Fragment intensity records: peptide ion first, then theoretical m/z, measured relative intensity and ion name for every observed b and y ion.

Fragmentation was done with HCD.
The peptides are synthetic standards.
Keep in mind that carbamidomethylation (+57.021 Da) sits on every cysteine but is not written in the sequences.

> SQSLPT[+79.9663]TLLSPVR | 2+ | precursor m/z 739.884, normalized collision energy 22
MZ=175.119, abundance=30, label=y1
MZ=216.098, abundance=270, label=b2
MZ=303.130, abundance=150, label=b3
MZ=371.240, abundance=200, label=y3
MZ=416.214, abundance=170, label=b4
MZ=458.272, abundance=420, label=y4
MZ=532.281, abundance=160, label=y9 2+
MZ=571.356, abundance=120, label=y5
MZ=588.823, abundance=80, label=y10 2+
MZ=632.339, abundance=100, label=y11 2+
MZ=1021.497, abundance=90, label=b9
MZ=1063.555, abundance=999, label=y9
MZ=1108.529, abundance=50, label=b10
MZ=1176.639, abundance=60, label=y10
MZ=1263.671, abundance=260, label=y11

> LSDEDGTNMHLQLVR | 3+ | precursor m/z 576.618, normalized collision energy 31
MZ=175.119, abundance=410, label=y1
MZ=201.123, abundance=430, label=b2
MZ=274.187, abundance=200, label=y2
MZ=316.150, abundance=100, label=b3
MZ=383.240, abundance=170, label=y6 2+
MZ=387.271, abundance=280, label=y3
MZ=445.193, abundance=20, label=b4
MZ=448.760, abundance=90, label=y7 2+
MZ=505.782, abundance=190, label=y8 2+
MZ=515.330, abundance=529, label=y4
MZ=556.306, abundance=190, label=y9 2+
MZ=560.220, abundance=20, label=b5
MZ=584.816, abundance=909, label=y10 2+
MZ=628.414, abundance=639, label=y5
MZ=642.330, abundance=709, label=y11 2+
MZ=706.851, abundance=400, label=y12 2+
MZ=764.365, abundance=839, label=y13 2+
MZ=765.473, abundance=719, label=y6
MZ=807.881, abundance=999, label=y14 2+
MZ=896.513, abundance=270, label=y7
MZ=1010.556, abundance=270, label=y8
MZ=1100.431, abundance=40, label=b10
MZ=1111.604, abundance=60, label=y9
MZ=1168.625, abundance=110, label=y10
MZ=1283.652, abundance=70, label=y11
MZ=1341.574, abundance=20, label=b12
MZ=1412.695, abundance=10, label=y12

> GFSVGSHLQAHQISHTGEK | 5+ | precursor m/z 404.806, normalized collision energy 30
MZ=147.113, abundance=589, label=y1
MZ=205.097, abundance=370, label=b2
MZ=276.155, abundance=60, label=y2
MZ=286.145, abundance=160, label=y5 2+
MZ=333.177, abundance=460, label=y3
MZ=386.203, abundance=70, label=y7 2+
MZ=434.225, abundance=689, label=y4
MZ=450.233, abundance=310, label=y8 2+
MZ=492.749, abundance=70, label=b10 2+
MZ=495.923, abundance=440, label=y13 3+
MZ=518.762, abundance=220, label=y9 2+
MZ=524.934, abundance=190, label=y14 3+
MZ=543.941, abundance=999, label=y15 3+
MZ=554.281, abundance=220, label=y10 2+
MZ=571.283, abundance=400, label=y5
MZ=576.964, abundance=80, label=y16 3+
MZ=618.310, abundance=170, label=y11 2+
MZ=658.315, abundance=739, label=y6
MZ=674.852, abundance=529, label=y12 2+
MZ=771.400, abundance=729, label=y7
MZ=899.458, abundance=320, label=y8

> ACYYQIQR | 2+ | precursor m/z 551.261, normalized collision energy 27
MZ=175.119, abundance=50, label=y1
MZ=232.075, abundance=490, label=b2
MZ=303.178, abundance=110, label=y2
MZ=395.138, abundance=120, label=b3
MZ=416.262, abundance=150, label=y3
MZ=435.727, abundance=30, label=y6 2+
MZ=515.742, abundance=130, label=y7 2+
MZ=544.320, abundance=250, label=y4
MZ=558.202, abundance=20, label=b4
MZ=686.260, abundance=20, label=b5
MZ=707.383, abundance=509, label=y5
MZ=799.344, abundance=20, label=b6
MZ=870.447, abundance=999, label=y6

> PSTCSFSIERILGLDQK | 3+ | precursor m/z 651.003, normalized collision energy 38
MZ=147.113, abundance=999, label=y1
MZ=185.092, abundance=730, label=b2
MZ=275.171, abundance=730, label=y2
MZ=286.140, abundance=327, label=b3
MZ=390.198, abundance=403, label=y3
MZ=446.170, abundance=96, label=b4
MZ=503.282, abundance=115, label=y4
MZ=560.304, abundance=442, label=y5
MZ=583.269, abundance=211, label=b10 2+
MZ=636.370, abundance=115, label=y11 2+
MZ=639.811, abundance=77, label=b11 2+
MZ=673.388, abundance=154, label=y6
MZ=709.904, abundance=115, label=y12 2+
MZ=753.420, abundance=135, label=y13 2+
MZ=786.472, abundance=96, label=y7
MZ=833.435, abundance=230, label=y14 2+
MZ=880.387, abundance=77, label=b8
MZ=883.959, abundance=58, label=y15 2+
MZ=927.475, abundance=173, label=y16 2+
MZ=942.573, abundance=96, label=y8
MZ=1071.616, abundance=135, label=y9
MZ=1165.531, abundance=58, label=b10
MZ=1184.700, abundance=96, label=y10
MZ=1271.732, abundance=288, label=y11
MZ=1391.699, abundance=288, label=b12
MZ=1418.800, abundance=154, label=y12
MZ=1505.832, abundance=173, label=y13
MZ=1561.804, abundance=58, label=b14
MZ=1665.863, abundance=38, label=y14

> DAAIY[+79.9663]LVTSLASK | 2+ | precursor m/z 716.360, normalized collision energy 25
MZ=147.113, abundance=60, label=y1
MZ=187.071, abundance=190, label=b2
MZ=234.145, abundance=120, label=y2
MZ=258.108, abundance=639, label=b3
MZ=305.182, abundance=50, label=y3
MZ=371.193, abundance=180, label=b4
MZ=418.266, abundance=50, label=y4
MZ=505.298, abundance=210, label=y5
MZ=587.810, abundance=869, label=y10 2+
MZ=606.346, abundance=310, label=y6
MZ=614.222, abundance=160, label=b5
MZ=623.328, abundance=729, label=y11 2+
MZ=705.414, abundance=190, label=y7
MZ=727.306, abundance=50, label=b6
MZ=818.498, abundance=280, label=y8
MZ=927.422, abundance=40, label=b8
MZ=1061.528, abundance=999, label=y9
MZ=1174.612, abundance=350, label=y10

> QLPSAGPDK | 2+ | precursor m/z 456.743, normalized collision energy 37
MZ=147.113, abundance=160, label=y1
MZ=242.150, abundance=90, label=b2
MZ=244.129, abundance=30, label=y5 2+
MZ=262.140, abundance=90, label=y2
MZ=336.172, abundance=240, label=y7 2+
MZ=359.193, abundance=460, label=y3
MZ=416.214, abundance=679, label=y4
MZ=487.251, abundance=490, label=y5
MZ=574.283, abundance=749, label=y6
MZ=671.336, abundance=999, label=y7
MZ=784.420, abundance=20, label=y8

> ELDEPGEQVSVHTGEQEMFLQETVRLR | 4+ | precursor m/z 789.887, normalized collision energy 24
MZ=243.134, abundance=68, label=b2
MZ=358.161, abundance=45, label=b3
MZ=487.203, abundance=45, label=b4
MZ=720.700, abundance=45, label=y18 3+
MZ=753.723, abundance=23, label=y19 3+
MZ=796.409, abundance=68, label=y20 3+
MZ=839.424, abundance=23, label=y21 3+
MZ=858.431, abundance=91, label=y22 3+
MZ=868.443, abundance=23, label=y14 2+
MZ=890.782, abundance=999, label=y23 3+
MZ=918.967, abundance=45, label=y15 2+
MZ=933.796, abundance=23, label=y24 3+
MZ=972.138, abundance=114, label=y25 3+
MZ=987.497, abundance=68, label=y16 2+
MZ=1080.547, abundance=68, label=y18 2+
MZ=1130.081, abundance=23, label=y19 2+

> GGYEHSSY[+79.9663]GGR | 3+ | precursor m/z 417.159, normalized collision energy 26
MZ=115.050, abundance=270, label=b2
MZ=175.119, abundance=20, label=y1
MZ=232.140, abundance=20, label=y2
MZ=266.599, abundance=10, label=y4 2+
MZ=278.114, abundance=20, label=b3
MZ=289.162, abundance=310, label=y3
MZ=310.115, abundance=60, label=y5 2+
MZ=353.631, abundance=70, label=y6 2+
MZ=422.161, abundance=789, label=y7 2+
MZ=486.682, abundance=899, label=y8 2+
MZ=532.192, abundance=180, label=y4
MZ=568.214, abundance=999, label=y9 2+
MZ=596.725, abundance=280, label=y10 2+
MZ=619.224, abundance=200, label=y5
MZ=706.256, abundance=569, label=y6
MZ=843.315, abundance=80, label=y7

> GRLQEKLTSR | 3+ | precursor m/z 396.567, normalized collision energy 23
MZ=175.119, abundance=97, label=y1
MZ=238.645, abundance=129, label=y4 2+
MZ=262.151, abundance=97, label=y2
MZ=302.692, abundance=161, label=y5 2+
MZ=327.214, abundance=32, label=b3
MZ=356.709, abundance=97, label=b6 2+
MZ=363.199, abundance=774, label=y3
MZ=367.214, abundance=32, label=y6 2+
MZ=413.251, abundance=483, label=b7 2+
MZ=455.272, abundance=258, label=b4
MZ=463.775, abundance=32, label=b8 2+
MZ=476.283, abundance=999, label=y4
MZ=487.785, abundance=64, label=y8 2+
MZ=507.291, abundance=32, label=b9 2+
MZ=584.315, abundance=580, label=b5
MZ=604.378, abundance=97, label=y5
MZ=712.410, abundance=226, label=b6